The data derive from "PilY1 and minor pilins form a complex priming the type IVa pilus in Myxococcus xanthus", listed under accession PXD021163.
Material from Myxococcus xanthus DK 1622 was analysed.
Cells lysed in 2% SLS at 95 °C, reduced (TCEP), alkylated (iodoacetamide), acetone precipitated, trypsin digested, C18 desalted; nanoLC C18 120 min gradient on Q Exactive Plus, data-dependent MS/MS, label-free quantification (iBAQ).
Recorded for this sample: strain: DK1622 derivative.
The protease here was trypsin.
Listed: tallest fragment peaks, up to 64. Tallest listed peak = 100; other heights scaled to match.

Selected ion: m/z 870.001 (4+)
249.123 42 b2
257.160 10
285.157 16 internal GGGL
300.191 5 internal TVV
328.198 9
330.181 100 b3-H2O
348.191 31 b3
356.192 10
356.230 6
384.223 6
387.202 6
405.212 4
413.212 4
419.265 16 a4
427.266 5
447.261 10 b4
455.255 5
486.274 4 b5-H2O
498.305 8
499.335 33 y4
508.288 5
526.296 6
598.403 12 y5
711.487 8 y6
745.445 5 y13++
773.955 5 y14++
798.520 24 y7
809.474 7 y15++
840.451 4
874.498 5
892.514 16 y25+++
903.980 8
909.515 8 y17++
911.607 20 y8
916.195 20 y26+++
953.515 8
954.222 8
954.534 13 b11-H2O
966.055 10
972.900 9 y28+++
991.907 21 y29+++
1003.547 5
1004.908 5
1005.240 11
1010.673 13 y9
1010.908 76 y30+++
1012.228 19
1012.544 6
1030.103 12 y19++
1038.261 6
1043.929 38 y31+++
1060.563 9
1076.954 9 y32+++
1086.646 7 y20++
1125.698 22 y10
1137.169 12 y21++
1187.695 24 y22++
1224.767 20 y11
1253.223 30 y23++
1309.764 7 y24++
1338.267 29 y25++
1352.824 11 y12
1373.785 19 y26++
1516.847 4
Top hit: FTVVGGGLAGLMTTIKLAEAGHQVDVLSLVPVKR (confidence 99%)
Chemical formula: C157H266N42O44S
Calculated monoisotopic mass: 3475.9589 Da
Cleavages seen: 26 of 33
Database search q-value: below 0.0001
Organism: Myxococcus xanthus
Neutral mass: 3475.975 Da
Stretches of unproven order: F1-T2, G7-L8, K16-L17, A18-E19, P31-R34